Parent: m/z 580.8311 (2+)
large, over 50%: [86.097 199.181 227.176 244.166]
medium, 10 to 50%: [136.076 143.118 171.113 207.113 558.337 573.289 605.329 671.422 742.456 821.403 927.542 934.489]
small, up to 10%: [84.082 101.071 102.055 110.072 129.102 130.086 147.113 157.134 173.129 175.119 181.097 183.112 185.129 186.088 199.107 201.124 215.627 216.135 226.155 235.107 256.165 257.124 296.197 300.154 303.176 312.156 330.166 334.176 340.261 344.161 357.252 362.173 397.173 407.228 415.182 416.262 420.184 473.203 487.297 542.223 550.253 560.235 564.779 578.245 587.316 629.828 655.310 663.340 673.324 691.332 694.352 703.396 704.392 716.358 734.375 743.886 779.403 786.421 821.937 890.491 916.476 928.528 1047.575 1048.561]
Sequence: LLISEPTYPK, probability 99%
Modifications: none; Elemental formula: C55H89N11O16; Precursor mass error: -1.1 ppm; Explained intensity: 70%; Protein: GH26 domain-containing protein (FRAAL5891, Q0RDF3); Residues: 418-427; Species: Frankia alni; Neutral mass: 1159.648 Da
Fragment matches: y1 at 147.113; y2 at 244.166; y3 at 407.228; y5 at 605.329; y6 at 734.375; y7 at 821.403; y8 at 934.489; y9 at 1047.575; b2 at 227.176; b3 at 340.261; y1-H2O at 129.102; y1-NH3 at 130.086; y2-H2O at 226.155; y5-H2O at 587.316; y6-H2O at 716.358; y8-H2O at 916.476; a2 at 199.181; int PT-CO at 171.113; int IS-CO at 173.129; int PT-H2O at 181.097; int IS-H2O at 183.112; int PT at 199.107; int IS at 201.124; int ISE-H2O at 312.156; int ISE at 330.166; int PTY-H2O at 344.161; int PTY at 362.173; int SEPT at 415.182; imm K-NH3 at 84.082; imm L/I at 86.097; imm E at 102.055; imm Y at 136.076
Apparently also in the isolation window: AYGQALAALGAR (2+, m/z 581.32): y1 at 175.119; b2 at 235.107; y3 at 303.176; y4 at 416.262; y5 at 487.297; y6 at 558.337; y7 at 671.422; y8 at 742.456; y10 at 927.542

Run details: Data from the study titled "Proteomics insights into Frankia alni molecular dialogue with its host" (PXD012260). The sample was sourced from Frankia alni ACN14a. Conditions of this sample: strain: ACN14a. The enzyme used for digestion was trypsin. Instrument | Q Exactive.